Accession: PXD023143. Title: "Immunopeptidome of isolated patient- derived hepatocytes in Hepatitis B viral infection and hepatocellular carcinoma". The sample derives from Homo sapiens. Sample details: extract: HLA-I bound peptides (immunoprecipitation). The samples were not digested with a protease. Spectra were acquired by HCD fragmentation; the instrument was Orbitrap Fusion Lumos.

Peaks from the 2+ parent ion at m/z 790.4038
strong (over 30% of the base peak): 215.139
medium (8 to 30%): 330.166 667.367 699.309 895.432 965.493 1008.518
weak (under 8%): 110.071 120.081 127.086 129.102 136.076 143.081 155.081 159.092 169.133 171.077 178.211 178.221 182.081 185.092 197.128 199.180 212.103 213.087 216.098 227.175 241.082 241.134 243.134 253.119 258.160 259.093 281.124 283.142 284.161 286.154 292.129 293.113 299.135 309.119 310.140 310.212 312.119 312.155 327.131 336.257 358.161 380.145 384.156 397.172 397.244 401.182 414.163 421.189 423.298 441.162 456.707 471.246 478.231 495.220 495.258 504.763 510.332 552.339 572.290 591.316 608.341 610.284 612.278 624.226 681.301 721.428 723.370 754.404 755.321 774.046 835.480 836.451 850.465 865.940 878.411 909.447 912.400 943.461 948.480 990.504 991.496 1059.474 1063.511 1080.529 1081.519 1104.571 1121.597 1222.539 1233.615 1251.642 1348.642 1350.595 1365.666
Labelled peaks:
y2: 215.139
y3: 330.166
y5: 572.290
b2: 286.154
b3: 401.182
b5: 612.278
b6: 699.309
b8: 895.432
b9: 1008.518
b10: 1121.597
b12: 1365.666
y2-H2O: 197.128
y3-H2O: 312.155
y6-H2O: 667.367
b6-H2O: 681.301
b8-NH3: 878.411
b9-H2O: 990.504
b9-NH3: 991.496
b10-NH3: 1104.571
b11-NH3: 1233.615
b12-NH3: 1348.642
a2: 258.160
internal-SP: 185.092
internal-LL-CO: 199.180
internal-PN: 212.103
internal-DP: 213.087
internal-LL: 227.175
internal-LE: 243.134
internal-PNS-H2O: 281.124
internal-SPV: 284.161
internal-PNS: 299.135
internal-PVL: 310.212
internal-DPN: 327.131
internal-LED: 358.161
internal-SPVL: 397.244
internal-DPNS: 414.163
internal-PVLL: 423.298
internal-LLED: 471.246
internal-PNSPV: 495.258
internal-PVLLE: 552.339
internal-PNSPVL: 608.341
imm(W): 159.092
Ranked matches:
- WVDPNSPVLLEDPV - 99%
Elemental formula: C73H110N16O23; Monoisotopic mass: 1578.7930 Da; Matched intensity: 63%; Observed mass: 1578.793 Da; Order not fixed by the main ion series: W1-V2, P4-N5, P7-V8, P13-V14